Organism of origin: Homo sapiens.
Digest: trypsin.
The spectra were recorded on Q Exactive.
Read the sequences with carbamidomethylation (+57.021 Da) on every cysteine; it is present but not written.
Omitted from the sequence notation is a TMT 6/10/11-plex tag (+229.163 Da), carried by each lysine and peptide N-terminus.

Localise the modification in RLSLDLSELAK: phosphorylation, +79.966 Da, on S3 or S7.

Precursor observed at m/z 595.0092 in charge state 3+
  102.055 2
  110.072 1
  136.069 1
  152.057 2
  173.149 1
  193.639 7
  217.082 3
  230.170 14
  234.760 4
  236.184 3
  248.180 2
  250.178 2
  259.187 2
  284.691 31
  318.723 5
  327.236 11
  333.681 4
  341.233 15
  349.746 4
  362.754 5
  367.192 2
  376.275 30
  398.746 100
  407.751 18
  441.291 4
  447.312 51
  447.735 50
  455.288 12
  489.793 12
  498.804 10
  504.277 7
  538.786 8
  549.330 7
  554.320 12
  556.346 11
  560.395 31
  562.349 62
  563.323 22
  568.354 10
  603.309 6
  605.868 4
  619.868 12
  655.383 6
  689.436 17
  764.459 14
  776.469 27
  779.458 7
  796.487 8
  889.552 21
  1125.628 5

The site of modification is S3; the peptide is RLS(ph)LDLSELAK. b5(2+) at 447.735, y5 at 776.469 and y6 at 889.552 will fit S3 but will not fit S7.

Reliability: confident
Ion assignments: {"y1 +K": 376.28, "y2 +A": 447.31, "y3 +L": 560.40, "y4 +E": 689.44, "y5 +S": 776.47, "y6 +L": 889.55, "b1(2+) +R": 193.64, "b2(2+) +L": 250.18, "b3(2+) +S(ph)": 333.68, "b5(2+) +LD": 447.74, "b6(2+) +L": 504.28, "b3-H3PO4(2+)": 284.69, "b4-H3PO4(2+)": 341.23, "b5-H3PO4": 796.49, "b5-H3PO4(2+)": 398.75, "b6-H3PO4(2+)": 455.29, "b7-H3PO4(2+)": 498.80, "b7-H2O(2+)": 538.79, "b8-H3PO4(2+)": 563.32, "b8-H2O(2+)": 603.31, "b9-H3PO4(2+)": 619.87, "b10-H3PO4(2+)": 655.38, "precursor-H3PO4(3+)": 562.35, "int SE": 217.08, "immonium E": 102.06, "cleaved tag": 230.17}